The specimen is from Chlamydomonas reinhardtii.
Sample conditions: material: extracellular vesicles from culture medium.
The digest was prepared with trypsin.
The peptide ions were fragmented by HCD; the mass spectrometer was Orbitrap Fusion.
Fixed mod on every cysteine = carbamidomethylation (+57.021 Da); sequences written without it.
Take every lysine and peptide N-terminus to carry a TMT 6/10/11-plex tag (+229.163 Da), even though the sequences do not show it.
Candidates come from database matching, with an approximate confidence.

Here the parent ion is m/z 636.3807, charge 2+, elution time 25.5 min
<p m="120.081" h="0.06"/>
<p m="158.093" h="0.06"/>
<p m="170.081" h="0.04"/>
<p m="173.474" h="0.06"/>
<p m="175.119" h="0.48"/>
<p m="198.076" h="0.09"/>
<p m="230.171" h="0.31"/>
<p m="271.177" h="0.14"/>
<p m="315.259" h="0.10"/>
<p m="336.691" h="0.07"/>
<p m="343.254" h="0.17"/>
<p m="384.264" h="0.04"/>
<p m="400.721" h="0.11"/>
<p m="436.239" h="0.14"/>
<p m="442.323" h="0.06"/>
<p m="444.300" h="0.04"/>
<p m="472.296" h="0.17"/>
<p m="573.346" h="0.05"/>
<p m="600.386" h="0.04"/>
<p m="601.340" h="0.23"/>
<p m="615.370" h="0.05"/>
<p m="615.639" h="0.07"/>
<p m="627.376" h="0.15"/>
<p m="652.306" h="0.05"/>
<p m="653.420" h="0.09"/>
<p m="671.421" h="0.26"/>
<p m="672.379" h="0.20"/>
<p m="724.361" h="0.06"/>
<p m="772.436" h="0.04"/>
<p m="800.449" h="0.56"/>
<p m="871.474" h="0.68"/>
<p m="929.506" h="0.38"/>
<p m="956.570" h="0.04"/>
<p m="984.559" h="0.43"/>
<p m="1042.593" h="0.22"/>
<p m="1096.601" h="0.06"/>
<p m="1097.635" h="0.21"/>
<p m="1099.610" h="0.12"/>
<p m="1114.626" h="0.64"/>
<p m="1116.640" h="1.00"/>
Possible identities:
  LEEAQALLR, 0.99
Calculated mass: 1270.7448 Da
Protein: Uncharacterized protein (CHLRE_04g215250v5, A0A2K3DTS5)
Position in protein: 1924-1932
Protein's organism: Chlamydomonas reinhardtii
Neutral mass: 1270.747 Da
What each peak is:
- y(1)-NH3, 158.093
- y(1), 175.119
- whole tag, 230.171
- y(2)-NH3, 271.177
- a(1), 315.259
- b(1), 343.254
- y(3)-NH3, 384.264
- a(2), 444.300
- b(2), 472.296
- a(3), 573.346
- y(5), 600.386
- b(3), 601.340
- precursor-H2O 2+, 627.376
- y(6), 671.421
- b(4), 672.379
- b(6), 871.474
- y(8), 929.506
- b(7), 984.559
- b(8), 1097.635